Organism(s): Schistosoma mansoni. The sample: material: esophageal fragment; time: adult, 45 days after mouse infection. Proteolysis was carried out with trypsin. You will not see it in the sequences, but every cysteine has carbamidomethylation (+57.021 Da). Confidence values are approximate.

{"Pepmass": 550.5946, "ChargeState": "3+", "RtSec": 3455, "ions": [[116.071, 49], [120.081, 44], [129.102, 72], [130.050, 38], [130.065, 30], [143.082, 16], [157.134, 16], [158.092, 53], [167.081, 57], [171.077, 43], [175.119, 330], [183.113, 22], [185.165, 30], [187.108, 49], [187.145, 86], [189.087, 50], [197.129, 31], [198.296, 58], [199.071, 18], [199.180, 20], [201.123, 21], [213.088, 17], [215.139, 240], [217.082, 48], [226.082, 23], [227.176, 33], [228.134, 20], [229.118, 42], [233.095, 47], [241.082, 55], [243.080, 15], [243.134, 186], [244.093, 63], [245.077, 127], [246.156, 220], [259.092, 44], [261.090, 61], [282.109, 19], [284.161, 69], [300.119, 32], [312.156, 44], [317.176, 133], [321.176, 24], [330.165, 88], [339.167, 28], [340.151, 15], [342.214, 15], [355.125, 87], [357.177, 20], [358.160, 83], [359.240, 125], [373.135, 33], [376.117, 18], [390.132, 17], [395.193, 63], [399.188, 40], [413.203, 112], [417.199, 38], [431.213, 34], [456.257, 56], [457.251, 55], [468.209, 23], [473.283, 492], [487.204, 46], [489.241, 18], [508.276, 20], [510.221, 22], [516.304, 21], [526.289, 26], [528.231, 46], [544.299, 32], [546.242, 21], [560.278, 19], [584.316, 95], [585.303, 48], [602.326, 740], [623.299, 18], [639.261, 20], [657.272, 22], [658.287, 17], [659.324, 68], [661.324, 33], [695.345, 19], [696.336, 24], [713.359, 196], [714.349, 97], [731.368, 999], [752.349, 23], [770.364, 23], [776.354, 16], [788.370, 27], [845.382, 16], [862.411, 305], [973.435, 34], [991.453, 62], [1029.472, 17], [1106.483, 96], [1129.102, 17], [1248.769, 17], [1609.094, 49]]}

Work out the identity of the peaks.
175.119 → y_1
246.156 → y_2
359.240 → y_3
473.283 → y_4
602.326 → y_5
731.368 → y_6
862.411 → y_7
991.453 → y_8
1106.483 → y_9
243.134 → b_2
330.165 → b_3
431.213 → b_4
544.299 → b_5
659.324 → b_6
788.370 → b_7
158.092 → y_1-NH3
342.214 → y_3-NH3
456.257 → y_4-NH3
584.316 → y_5-H2O
585.303 → y_5-NH3
713.359 → y_6-H2O
714.349 → y_6-NH3
845.382 → y_7-NH3
973.435 → y_8-H2O
312.156 → b_3-H2O
413.203 → b_4-H2O
526.289 → b_5-H2O
770.364 → b_7-H2O
215.139 → a_2
516.304 → a_5
171.077 → int ST-H2O
189.087 → int ST
199.071 → int ES-H2O
201.123 → int LD-CO
217.082 → int ES
226.082 → int EN-H2O
228.134 → int NL
229.118 → int LD
233.095 → int EM-CO
241.082 → int EE-H2O
243.080 → int EM-H2O
244.093 → int EN
245.077 → int DE
259.092 → int EE
261.090 → int EM
339.167 → int ENL-H2O
340.151 → int LDE-H2O
355.125 → int EEN-H2O
357.177 → int ENL
358.160 → int LDE
373.135 → int EEN
376.117 → int DEM
390.132 → int EME
417.199 → int STLD

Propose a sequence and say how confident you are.
LESTLDEMEENLAR
Confidence: secure

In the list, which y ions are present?
y1, y2, y3, y4, y5, y6, y7, y8 and y9.

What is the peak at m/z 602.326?
m/z 602.326: y_5, the last 5 residues (ENLAR), charge 1+.

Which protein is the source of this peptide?
Paramyosin (A0A3Q0KIP4), residues 1013 to 1026 (not unique: other genes encoding it, 4).

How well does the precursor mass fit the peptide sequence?
The error is +0.3 ppm, given a calculated m/z of 550.5944.